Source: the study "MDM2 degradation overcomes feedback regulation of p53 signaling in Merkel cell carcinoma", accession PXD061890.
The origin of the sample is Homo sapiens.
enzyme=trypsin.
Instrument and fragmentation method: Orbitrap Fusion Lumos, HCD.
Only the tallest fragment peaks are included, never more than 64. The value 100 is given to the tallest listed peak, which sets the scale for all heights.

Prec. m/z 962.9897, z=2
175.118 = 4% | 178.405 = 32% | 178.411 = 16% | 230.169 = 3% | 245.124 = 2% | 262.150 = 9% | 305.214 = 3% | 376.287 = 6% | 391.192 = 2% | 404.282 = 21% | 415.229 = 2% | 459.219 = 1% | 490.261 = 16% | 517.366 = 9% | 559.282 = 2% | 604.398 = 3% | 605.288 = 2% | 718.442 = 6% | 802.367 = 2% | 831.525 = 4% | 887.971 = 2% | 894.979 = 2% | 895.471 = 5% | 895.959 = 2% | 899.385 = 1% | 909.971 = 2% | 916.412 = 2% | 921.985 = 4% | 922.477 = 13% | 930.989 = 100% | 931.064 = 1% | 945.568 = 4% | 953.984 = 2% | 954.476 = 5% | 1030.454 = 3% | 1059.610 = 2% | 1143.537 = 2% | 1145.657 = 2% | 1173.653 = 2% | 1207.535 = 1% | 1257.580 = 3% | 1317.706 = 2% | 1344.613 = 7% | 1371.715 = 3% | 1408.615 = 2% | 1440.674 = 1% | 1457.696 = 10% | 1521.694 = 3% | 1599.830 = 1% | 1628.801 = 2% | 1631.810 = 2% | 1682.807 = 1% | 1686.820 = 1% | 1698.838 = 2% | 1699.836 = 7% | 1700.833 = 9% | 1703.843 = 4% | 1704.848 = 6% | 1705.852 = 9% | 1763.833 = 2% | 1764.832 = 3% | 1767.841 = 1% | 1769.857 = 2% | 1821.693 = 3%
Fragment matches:
- 175.118: y1 +R
- 262.150: y2 +S
- 391.192: y3 +E
- 490.261: y4 +V
- 605.288: y5 +D
- 1207.535: y10
- 1408.615: y12 +SN
- 1521.694: y13 +L
- 404.282: b1 +[+304.2071]-V
- 517.366: b2 +L
- 604.398: b3 +S
- 718.442: b4 +N
- 831.525: b5 +L
- 945.568: b6 +N
- 1059.610: b7 +N
- 1173.653: b8 +N
- 245.124: y2-NH3
- 802.367: y7-CH4SO
- 916.412: y8-CH4SO
- 1030.454: y9-CH4SO
- 1143.537: y10-CH4SO
- 1257.580: y11-CH4SO
- 1344.613: y12-CH4SO
- 1457.696: y13-CH4SO
- 1371.715: b10-CH4SO
- 1599.830: b12-CH4SO
- 376.287: a1
- 1145.657: a8
- 930.989: p-CH4SO^2
- 953.984: p-H2O^2
- 954.476: p-NH3^2
- 305.214: whole tag
Proposed sequence: [+304.2071]-VLSNLNNNM[+15.9949]DVESR (very strong, 99%)
PTMs: a TMTpro tag on the N-terminus and oxidation on M9
Elemental formula: C72[13C]7H134N22[15N]2O29S
Calculated monoisotopic mass: 1923.9645 Da
Mass error: +0.2 ppm
Share of listed intensity explained: 63%
Backbone bonds with an ion: 13 of 13
From protein: Protein transport protein Sec16A (SEC16A, O15027)
Protein positions: 1708-1721
Organism: Homo sapiens
Cleavage: one end was not made by the enzyme
Order taken from the database: none